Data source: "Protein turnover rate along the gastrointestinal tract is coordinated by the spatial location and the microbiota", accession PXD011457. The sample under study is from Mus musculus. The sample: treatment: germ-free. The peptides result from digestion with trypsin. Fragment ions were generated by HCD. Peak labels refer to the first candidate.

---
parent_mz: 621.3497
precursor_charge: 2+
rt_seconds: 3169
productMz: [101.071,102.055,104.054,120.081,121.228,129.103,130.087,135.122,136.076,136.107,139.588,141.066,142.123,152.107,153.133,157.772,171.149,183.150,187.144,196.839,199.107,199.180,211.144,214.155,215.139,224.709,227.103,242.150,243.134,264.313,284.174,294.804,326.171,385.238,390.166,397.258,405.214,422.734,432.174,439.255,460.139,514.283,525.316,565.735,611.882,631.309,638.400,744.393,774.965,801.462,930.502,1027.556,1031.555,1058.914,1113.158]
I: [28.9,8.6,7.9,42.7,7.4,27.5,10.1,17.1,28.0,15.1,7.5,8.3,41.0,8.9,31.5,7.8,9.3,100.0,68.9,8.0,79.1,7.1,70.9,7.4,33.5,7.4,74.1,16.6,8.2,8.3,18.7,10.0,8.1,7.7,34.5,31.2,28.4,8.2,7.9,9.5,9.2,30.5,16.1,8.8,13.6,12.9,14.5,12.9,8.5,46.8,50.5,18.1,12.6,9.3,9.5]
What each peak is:
mz,ion
153.133,y1 +K(+6)
284.174,y2 +M
397.258,y3 +L
525.316,y4 +Q
638.400,y5 +L
801.462,y6 +Y
930.502,y7 +E
1027.556,y8 +P
514.283,y8(2+)
215.139,b2 +LT
135.122,y1-H2O
136.107,y1-NH3
187.144,a2
390.166,int. PEY
405.214,int. YLQ
631.309,int. PEYLQ
744.393,int. PEYLQL
101.071,Imm-Q
102.055,Imm-E
104.054,Imm-M
136.076,Imm-Y
Matches:
1. LTPEYLQLMK(+6)	high
PTMs: a heavy SILAC label on K10
Chemical formula: C51[13C]6H94N12O16S
Monoisotopic mass: 1240.6833 Da
Precursor mass error: +1.3 ppm
Share of listed intensity explained: 45%
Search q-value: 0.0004
Source protein: Erlin-2 (Erlin2, Q8BFZ9)
Position in protein: 276-285
Measured neutral mass: 1240.685 Da
Stretches of unproven order: L1-T2